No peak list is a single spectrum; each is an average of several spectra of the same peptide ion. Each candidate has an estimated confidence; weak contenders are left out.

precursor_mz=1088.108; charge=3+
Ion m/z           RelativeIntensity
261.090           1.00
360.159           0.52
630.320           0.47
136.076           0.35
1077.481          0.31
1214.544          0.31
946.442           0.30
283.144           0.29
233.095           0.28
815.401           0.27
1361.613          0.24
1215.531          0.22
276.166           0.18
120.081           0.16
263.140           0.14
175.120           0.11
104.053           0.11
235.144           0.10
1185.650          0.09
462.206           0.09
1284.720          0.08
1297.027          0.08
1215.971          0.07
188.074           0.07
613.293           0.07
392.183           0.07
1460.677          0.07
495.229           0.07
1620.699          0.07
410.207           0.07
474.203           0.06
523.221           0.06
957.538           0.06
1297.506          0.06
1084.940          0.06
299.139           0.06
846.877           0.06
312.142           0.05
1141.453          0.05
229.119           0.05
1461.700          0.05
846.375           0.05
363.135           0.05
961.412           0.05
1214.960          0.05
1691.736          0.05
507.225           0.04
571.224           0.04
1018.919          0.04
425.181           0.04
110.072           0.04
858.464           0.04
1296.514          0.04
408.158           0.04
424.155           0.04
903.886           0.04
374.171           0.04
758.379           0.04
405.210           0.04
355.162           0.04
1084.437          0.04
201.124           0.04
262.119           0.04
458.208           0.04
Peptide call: MEVYFYFN[Deamidated]MDDDAC[Carbamidomethyl]VFHMMGQPQETR, 99%
PTMs: deamidation on N8 and carbamidomethylation on C14
Formula: C142H200N34O45S5
Calculated monoisotopic mass: 3261.3010 Da
Matched intensity: 86%
Bonds covered: 21 of 25
Species: Escherichia coli
Residues whose order the peaks leave open: M1-E2, Y6-N8, P22-Q23
Annotated peaks: imm M = 104.053 | imm H = 110.072 | imm F = 120.081 | imm Y = 136.076 | y1 = 175.120 | int. EV-CO = 201.124 | int. EV = 229.119 | a2 = 233.095 | int. VY-CO = 235.144 | b2 = 261.090 | int. VY = 263.140 | y2 = 276.166 | int. GQP = 283.144 | int. PQE = 355.162 | b3 = 360.159 | int. EVY-H2O = 374.171 | int. EVY = 392.183 | y3 = 405.210 | int. VYF = 410.207 | int. FYF = 458.208 | int. YFY = 474.203 | a4 = 495.229 | b4 = 523.221 | y5-NH3 = 613.293 | y5 = 630.320 | y6 = 758.379 | y7 = 815.401 | y14 2+ = 846.375 | y14 2+ M+1 = 846.877 | y15 2+ = 903.886 | y8 = 946.442 | y16 2+ = 961.412 | y17 2+ = 1018.919 | y9 = 1077.481 | y18 2+ = 1084.437 | y18 2+ M+1 = 1084.940 | y10 = 1214.544 | y10 M+1 = 1215.531 | y21 2+ = 1297.027 | y11 = 1361.613 | y12 = 1460.677 | y12 M+1 = 1461.700 | y13 = 1620.699 | y14 = 1691.736

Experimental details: Taxon: Escherichia coli. Fragmentation: HCD.